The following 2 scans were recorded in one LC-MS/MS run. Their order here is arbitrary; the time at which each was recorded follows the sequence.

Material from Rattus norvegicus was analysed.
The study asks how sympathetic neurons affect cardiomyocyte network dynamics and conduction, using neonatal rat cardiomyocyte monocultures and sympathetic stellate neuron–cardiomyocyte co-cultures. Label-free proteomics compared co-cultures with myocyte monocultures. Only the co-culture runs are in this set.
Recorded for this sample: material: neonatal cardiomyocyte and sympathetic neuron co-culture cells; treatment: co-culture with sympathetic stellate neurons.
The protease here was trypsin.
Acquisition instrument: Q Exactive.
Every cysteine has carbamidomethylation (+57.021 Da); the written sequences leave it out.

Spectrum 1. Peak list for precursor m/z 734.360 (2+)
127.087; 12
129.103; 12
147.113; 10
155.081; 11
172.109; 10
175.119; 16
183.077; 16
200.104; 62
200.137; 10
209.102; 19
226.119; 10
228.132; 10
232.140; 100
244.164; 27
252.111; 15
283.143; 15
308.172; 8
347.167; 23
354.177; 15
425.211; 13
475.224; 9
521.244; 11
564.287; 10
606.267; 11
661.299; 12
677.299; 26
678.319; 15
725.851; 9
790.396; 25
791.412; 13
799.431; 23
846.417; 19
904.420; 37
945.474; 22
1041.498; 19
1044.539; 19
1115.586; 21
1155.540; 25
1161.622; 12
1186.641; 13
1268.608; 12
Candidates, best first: {"AQINHNLAMQN[+0.9840]GR": "99%"}
Fragment annotation: 172.109 is a(2) | 175.119 is y(1) | 183.077 is b(2)-NH3 | 200.104 is b(2) | 200.137 is int. IN-CO | 228.132 is int. IN | 232.140 is y(2) | 252.111 is int. NH | 347.167 is y(3) | 475.224 is y(4) | 521.244 is y(9) 2+ | 564.287 is b(5) | 606.267 is y(5) | 661.299 is b(6)-NH3 | 677.299 is y(6) | 678.319 is b(6) | 725.851 is p-NH3 2+ | 790.396 is y(7) | 791.412 is b(7) | 904.420 is y(8) | 1041.498 is y(9) | 1155.540 is y(10) | 1268.608 is y(11)
Eluted at 42.7 min

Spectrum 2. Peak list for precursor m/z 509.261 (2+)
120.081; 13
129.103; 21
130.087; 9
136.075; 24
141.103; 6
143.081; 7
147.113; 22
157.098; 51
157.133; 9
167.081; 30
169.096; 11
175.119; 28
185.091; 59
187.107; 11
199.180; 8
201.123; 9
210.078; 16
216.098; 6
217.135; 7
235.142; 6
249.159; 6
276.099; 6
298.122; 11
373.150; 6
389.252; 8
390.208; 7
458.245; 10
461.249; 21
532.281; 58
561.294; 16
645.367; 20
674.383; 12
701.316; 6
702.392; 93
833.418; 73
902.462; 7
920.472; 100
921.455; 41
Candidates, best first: {"PSMGLAANTR": "99%"}
Fragment annotation: 143.081 is int. AA | 157.098 is a(2) | 167.081 is b(2)-H2O | 175.119 is y(1) | 185.091 is b(2) | 216.098 is int. NT | 276.099 is int. SMG | 298.122 is b(3)-H2O | 373.150 is b(4) | 390.208 is y(3) | 461.249 is y(4) | 532.281 is y(5) | 645.367 is y(6) | 702.392 is y(7) | 833.418 is y(8) | 902.462 is y(9)-H2O | 920.472 is y(9)
Eluted at 45.7 min